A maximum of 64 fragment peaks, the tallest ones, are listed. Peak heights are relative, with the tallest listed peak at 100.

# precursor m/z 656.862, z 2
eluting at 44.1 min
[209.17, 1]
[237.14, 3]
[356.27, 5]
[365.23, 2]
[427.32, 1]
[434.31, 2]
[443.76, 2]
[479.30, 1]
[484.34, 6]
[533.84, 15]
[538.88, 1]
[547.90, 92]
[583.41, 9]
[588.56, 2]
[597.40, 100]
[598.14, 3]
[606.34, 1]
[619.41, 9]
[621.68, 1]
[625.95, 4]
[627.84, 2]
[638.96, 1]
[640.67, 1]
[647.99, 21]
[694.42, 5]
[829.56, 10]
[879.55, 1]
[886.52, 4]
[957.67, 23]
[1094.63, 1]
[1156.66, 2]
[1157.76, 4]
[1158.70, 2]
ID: [TMTpro]-EGQPIGAHVT - 99%
Mods: a TMTpro tag on the N-terminus; Bonds covered: 7 of 9; Source protein: Large ribosomal subunit protein uL5 (rplE, A0A5P2AQB9); Peptide ends: one end was not made by the enzyme
Annotation: 356.27 is y3 | 427.32 is y4 | 484.34 is y5 | 597.40 is y6 | 694.42 is y7 | 434.31 is b1 | 619.41 is b3 | 829.56 is b5 | 886.52 is b6 | 957.67 is b7 | 1094.63 is b8 | 547.90 is b8(2+) | 647.99 is precursor-18(2+)

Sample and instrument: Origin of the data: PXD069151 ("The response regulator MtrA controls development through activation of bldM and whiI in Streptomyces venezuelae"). Sample origin: Streptomyces venezuelae. The study asks how the response regulator MtrA controls development in Streptomyces venezuelae, whose deletion mutant is bald on R2YE but sporulates on MYM agar. Wild-type and mtrA deletion strains were grown on MYM or R2YE (without glucose) agar and compared by TMT-multiplexed proteomics. Experimental condition: strain: NRRL B-65442; material: mycelium from agar colonies; time: 5 days; mixed channels: wild type and mtrA deletion, each on MYM agar and R2YE agar; genome: NZ_CP018074.1. Protein digestion was performed with trypsin. Mass spectrometer Orbitrap Eclipse, fragmentation CID. Fragments were measured at unit resolution, so match them within 0.5 m/z.